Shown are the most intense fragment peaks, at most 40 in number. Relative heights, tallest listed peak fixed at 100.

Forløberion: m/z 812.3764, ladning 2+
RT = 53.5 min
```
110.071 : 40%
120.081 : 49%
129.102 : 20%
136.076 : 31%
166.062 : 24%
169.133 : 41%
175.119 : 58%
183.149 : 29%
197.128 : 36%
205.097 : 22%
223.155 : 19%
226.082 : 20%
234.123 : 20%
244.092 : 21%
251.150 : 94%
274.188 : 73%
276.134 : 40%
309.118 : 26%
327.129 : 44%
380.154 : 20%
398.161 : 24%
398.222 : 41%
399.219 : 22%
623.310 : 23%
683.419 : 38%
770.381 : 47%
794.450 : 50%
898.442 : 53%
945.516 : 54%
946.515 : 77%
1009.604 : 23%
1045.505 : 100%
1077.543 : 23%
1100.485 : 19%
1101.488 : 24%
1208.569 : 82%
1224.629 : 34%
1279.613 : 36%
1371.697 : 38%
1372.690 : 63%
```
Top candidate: ENTAYFQFFSDVR
Match confidence: 99%
Modifications: none; Calculated monoisotopic mass: 1622.7365 Da; Organism: Bos taurus; Measured neutral mass: 1622.738 Da; Stretches of unproven order: E1-N2, F9-D11
Peak labels: 175.119 -> y1 +R | 274.188 -> y2 +V | 623.310 -> y5 +FSD | 770.381 -> y6 +F | 898.442 -> y7 +Q | 1045.505 -> y8 +F | 1208.569 -> y9 +Y | 1279.613 -> y10 +A | 244.092 -> b2 +EN | 226.082 -> b2-H2O | 327.129 -> b3-H2O | 398.161 -> b4-H2O | 276.134 -> FQ internal | 120.081 -> imm F | 136.076 -> imm Y

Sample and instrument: The origin of the sample is Bos taurus. The study follows how the rumen epithelium of dairy calves changes in protein make-up from birth to after weaning. Male Holstein calves were sampled at day 0, 30, 60 and 90 of age, five per age. Their rumen epithelium was profiled by label-free shotgun proteomics. The sample: strain: Holstein; material: rumen epithelium. The protease used was trypsin. The measurements used Q Exactive HF as the mass spectrometer and HCD for fragmentation.